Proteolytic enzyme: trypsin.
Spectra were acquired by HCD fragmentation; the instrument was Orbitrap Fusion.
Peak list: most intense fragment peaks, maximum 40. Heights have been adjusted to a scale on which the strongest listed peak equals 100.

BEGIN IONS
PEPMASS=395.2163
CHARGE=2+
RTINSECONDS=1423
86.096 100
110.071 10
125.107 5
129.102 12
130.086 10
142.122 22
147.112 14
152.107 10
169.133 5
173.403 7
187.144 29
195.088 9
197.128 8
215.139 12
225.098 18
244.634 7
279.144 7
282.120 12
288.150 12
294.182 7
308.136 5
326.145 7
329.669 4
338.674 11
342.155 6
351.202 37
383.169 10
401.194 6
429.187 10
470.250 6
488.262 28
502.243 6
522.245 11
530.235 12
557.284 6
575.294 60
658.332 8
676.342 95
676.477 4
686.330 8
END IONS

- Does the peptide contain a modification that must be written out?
  Nope.

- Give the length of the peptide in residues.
  It has 7 residues.

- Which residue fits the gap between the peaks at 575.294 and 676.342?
  Observed 101.048, residue mass 101.048, matched to threonine (T).

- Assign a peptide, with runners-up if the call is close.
  LTSHGFK
Posterior probability: 0.99
Alternative assignments: none found

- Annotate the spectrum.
  - Imm-L/I, 86.10
- y6, 676.34
- y5, 575.29
- y3, 351.20
- a2, 187.14
- y4, 488.26
- int(SH), 225.10
- y1, 147.11
- int(SHG), 282.12
- b2, 215.14
- y1-18, 129.10
- y5^2, 288.15
- y6^2, 338.67
- int(TSHG), 383.17
- Imm-H, 110.07
- y1-17, 130.09
- int(SHGF), 429.19
- int(HG), 195.09
- b2-18, 197.13
- y6-18, 658.33
- y4^2, 244.63
- y5-18^2, 279.14
- int(TSH), 326.15
- y2, 294.18
- int(HGF), 342.16
- y4-18, 470.25
- y5-18, 557.28
- int(TSH-18), 308.14
- y6-18^2, 329.67

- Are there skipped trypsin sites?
  No missed cleavages.

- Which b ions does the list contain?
  b2.

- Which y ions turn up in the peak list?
  y1, y2, y3, y4, y5 and y6.

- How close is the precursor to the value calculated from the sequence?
  Theory gives m/z 395.2163; the error is then -0.1 ppm.